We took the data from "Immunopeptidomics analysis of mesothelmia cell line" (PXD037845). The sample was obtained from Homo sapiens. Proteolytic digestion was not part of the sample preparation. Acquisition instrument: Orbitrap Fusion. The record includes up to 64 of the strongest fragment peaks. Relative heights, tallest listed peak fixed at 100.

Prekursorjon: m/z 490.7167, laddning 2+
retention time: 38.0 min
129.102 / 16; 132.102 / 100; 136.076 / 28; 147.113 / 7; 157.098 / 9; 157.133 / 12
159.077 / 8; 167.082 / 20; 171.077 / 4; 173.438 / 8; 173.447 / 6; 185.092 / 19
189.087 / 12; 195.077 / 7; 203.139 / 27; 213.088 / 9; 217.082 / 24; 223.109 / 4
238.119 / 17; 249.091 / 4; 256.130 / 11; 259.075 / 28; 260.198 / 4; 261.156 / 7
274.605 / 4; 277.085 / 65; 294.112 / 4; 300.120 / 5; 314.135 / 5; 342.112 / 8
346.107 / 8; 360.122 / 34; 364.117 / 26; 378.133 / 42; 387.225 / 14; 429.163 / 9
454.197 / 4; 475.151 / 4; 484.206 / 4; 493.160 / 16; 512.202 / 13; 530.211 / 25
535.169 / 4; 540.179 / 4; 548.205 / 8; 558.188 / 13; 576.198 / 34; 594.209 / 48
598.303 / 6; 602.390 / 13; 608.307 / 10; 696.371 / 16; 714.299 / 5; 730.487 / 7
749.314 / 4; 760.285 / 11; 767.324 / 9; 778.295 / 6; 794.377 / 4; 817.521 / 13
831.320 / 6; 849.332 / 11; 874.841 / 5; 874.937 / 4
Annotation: y1 = 132.102, a2 = 189.087, y2 = 203.139, b2 = 217.082, int. PSA-H2O = 238.119, int. PSA = 256.130, b3-CH4SO = 300.120, b3-H2O = 346.107, int. M(+15.99)ET-H2O = 360.122, b3 = 364.117, int. M(+15.99)ET = 378.133, y4 = 387.225, b4-CH4SO = 429.163, b4-H2O = 475.151, b4 = 493.160, b5-CH4SO = 530.211, b5-H2O = 576.198, b5 = 594.209, b7-CH4SO = 714.299, b7-H2O = 760.285, b7 = 778.295, b8-H2O = 831.320, b8 = 849.332
Proposed peptides: {"SEM(+15.99)ETPSAI": "very high, 99%"}
Modified residues: oxidation on M3; Molecular formula: C39H65N9O18S; Explained intensity: 54%; Protein's organism: Homo sapiens